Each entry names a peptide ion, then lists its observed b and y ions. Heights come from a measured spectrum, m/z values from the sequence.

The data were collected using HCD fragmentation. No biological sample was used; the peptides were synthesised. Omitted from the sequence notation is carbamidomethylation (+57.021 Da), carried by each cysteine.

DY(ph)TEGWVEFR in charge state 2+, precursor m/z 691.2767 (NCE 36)
175.119  60% <y1>
322.187  70% <y2>
359.064  63% <b2>
451.230  42% <y3>
460.112  10% <b3>
550.298  50% <y4>
736.378  30% <y5>
793.399  100% <y6>
922.442  45% <y7>
1023.489  72% <y8>

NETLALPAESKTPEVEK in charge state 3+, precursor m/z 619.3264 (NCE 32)
147.113  11% <y1>
244.093  33% <b2>
276.155  5% <y2>
345.140  11% <b3>
375.224  2% <y3>
459.251  3% <y8^2>
529.262  1% <b5>
559.290  4% <y10^2>
601.319  19% <y5>
607.817  100% <y11^2>
664.359  25% <y12^2>
699.877  21% <y13^2>
702.367  11% <y6>
756.419  14% <y14^2>
790.912  2% <b15^2>
806.943  12% <y15^2>
830.462  7% <y7>
917.494  12% <y8>
939.478  3% <b9>
1046.536  6% <y9>
1117.573  6% <y10>
1214.626  38% <y11>

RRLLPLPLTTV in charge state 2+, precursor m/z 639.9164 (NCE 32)
219.134  58% <y2>
318.719  11% <b5^2>
320.182  18% <y3>
375.261  45% <b6^2>
423.787  89% <b7^2>
480.329  100% <b8^2>
530.318  58% <y5>
530.853  92% <b9^2>
539.378  15% <b4>
581.377  58% <b10^2>
749.514  53% <b6>
959.651  21% <b8>

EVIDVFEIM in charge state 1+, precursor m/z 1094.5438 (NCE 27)
229.118  42% <b2>
457.229  100% <b4>
556.298  73% <b5>
703.366  55% <b6>
832.409  70% <b7>

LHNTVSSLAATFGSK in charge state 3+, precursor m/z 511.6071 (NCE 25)
147.113  2% <y1>
234.145  2% <y2>
251.150  4% <b2>
270.145  4% <y5^2>
283.158  3% <b5^2>
291.166  9% <y3>
305.663  1% <y6^2>
326.674  3% <b6^2>
341.182  4% <y7^2>
365.193  1% <b3>
370.190  4% <b7^2>
397.724  5% <y8^2>
426.732  9% <b8^2>
438.235  14% <y4>
462.251  9% <b9^2>
466.241  10% <b4>
497.769  2% <b10^2>
539.282  33% <y5>
548.293  2% <b11^2>
565.309  14% <b5>
610.320  76% <y6>
652.341  7% <b6>
681.357  100% <y7>
739.373  30% <b7>
794.441  10% <y8>
852.457  10% <b8>
881.473  6% <y9>
923.495  4% <b9>
968.505  9% <y10>
994.532  1% <b10>

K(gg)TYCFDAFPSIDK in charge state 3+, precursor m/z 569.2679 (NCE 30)
147.113  4% <y1>
262.140  10% <y2>
280.158  23% <y5^2>
334.147  5% <b4^2>
344.193  6% <b2>
353.692  5% <y6^2>
375.224  7% <y3>
407.681  1% <b5^2>
462.256  11% <y4>
465.195  7% <b6^2>
500.713  2% <b7^2>
507.256  8% <b3>
559.309  100% <y5>
667.287  28% <b4>
706.377  21% <y6>
777.414  19% <y7>
814.355  6% <b5>
892.441  12% <y8>
929.382  12% <b6>
1000.419  26% <b7>
1039.510  4% <y9>
1147.488  3% <b8>

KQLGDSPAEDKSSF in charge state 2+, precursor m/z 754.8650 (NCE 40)
166.086  100% <y1>
253.118  60% <y2>
257.161  100% <b2>
340.150  10% <y3>
370.245  80% <b3>
427.266  20% <b4>
468.245  90% <y4>
542.293  50% <b5>
583.272  50% <y5>
629.325  70% <b6>
712.315  20% <y6>
797.415  30% <b8>
880.405  40% <y8>
926.458  20% <b9>
967.437  20% <y9>
1041.485  30% <b10>